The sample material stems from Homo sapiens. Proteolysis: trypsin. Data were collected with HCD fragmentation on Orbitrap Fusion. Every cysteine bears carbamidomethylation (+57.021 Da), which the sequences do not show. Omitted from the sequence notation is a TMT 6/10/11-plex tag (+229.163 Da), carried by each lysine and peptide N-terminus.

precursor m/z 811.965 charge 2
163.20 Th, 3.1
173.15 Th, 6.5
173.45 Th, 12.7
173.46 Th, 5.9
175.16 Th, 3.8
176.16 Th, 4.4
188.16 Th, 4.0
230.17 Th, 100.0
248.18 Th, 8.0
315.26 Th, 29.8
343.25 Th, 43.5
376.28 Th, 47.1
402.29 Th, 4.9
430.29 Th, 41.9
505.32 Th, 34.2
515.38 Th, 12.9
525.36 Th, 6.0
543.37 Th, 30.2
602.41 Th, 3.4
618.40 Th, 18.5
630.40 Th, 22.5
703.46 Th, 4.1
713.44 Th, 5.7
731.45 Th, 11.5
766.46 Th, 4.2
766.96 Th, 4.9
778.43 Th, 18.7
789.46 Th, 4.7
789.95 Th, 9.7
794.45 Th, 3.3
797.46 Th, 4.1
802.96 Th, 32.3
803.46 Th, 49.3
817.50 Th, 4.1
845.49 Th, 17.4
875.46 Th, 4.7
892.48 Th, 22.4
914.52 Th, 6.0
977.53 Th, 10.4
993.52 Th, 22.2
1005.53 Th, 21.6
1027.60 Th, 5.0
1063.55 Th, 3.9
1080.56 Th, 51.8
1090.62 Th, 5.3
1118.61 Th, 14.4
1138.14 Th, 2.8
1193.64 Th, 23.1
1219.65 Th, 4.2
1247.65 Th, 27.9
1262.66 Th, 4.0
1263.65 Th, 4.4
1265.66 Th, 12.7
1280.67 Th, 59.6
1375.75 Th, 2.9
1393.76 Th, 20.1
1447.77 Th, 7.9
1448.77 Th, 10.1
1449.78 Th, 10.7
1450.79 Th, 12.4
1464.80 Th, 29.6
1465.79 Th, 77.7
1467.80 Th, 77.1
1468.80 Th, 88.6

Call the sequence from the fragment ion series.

For precursor m/z 811.965 and charge 2+: neutral mass 1621.915 Da.

The y series is read from the C-terminus and starts from water plus a proton (19.018):
y1 376.28: +357.26 = K(+229.16)
y2 505.32: +129.04 = E
y3 618.40: +113.08 = L/I
y4 778.43: +160.03 = C(+57.02)
y5 892.48: +114.05 = N
y6 993.52: +101.04 = T
y7 1080.56: +87.04 = S
y8 1193.64: +113.08 = L/I
y9 1280.67: +87.03 = S
Last y -> MH+ (whole peptide): 342.25 = L/I with the terminal +229.16

Start at 1.007 (a proton) and follow the b series from the N-terminus:
b1 343.25: +342.24 = L/I with the terminal +229.16
b2 430.29: +87.04 = S
b3 543.37: +113.08 = L/I
b4 630.40: +87.03 = S
b5 731.45: +101.05 = T
b6 845.49: +114.04 = N
b7 1005.53: +160.04 = C(+57.02)
b8 1118.61: +113.08 = L/I
b9 1247.65: +129.04 = E
Last b -> MH+ - H2O (whole peptide): 357.26 = K(+229.16)

Matched to LSLSTNCIEK, 1621.911 Da calc. Telling L from I takes more than these masses.

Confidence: 99%
What each peak is: intact tag = 230.17, y9 = 1280.67, y7 = 1080.56, precursor-NH3(2+) = 803.46, y1 = 376.28, b1 = 343.25, b2 = 430.29, y2 = 505.32, precursor-H2O(2+) = 802.96, b3 = 543.37, a1 = 315.26, b9 = 1247.65, y8 = 1193.64, b4 = 630.40, y5 = 892.48, y6 = 993.52, b7 = 1005.53, y4 = 778.43, y3 = 618.40, b6 = 845.49, b8 = 1118.61, a3 = 515.38, b5 = 731.45, a7 = 977.53, b3-H2O = 525.36, b5-H2O = 713.44, a8 = 1090.62, a2 = 402.29, y5-NH3 = 875.46, y9-NH3 = 1263.65, a9 = 1219.65, a5 = 703.46, a6 = 817.50, y9-H2O = 1262.66, a4 = 602.41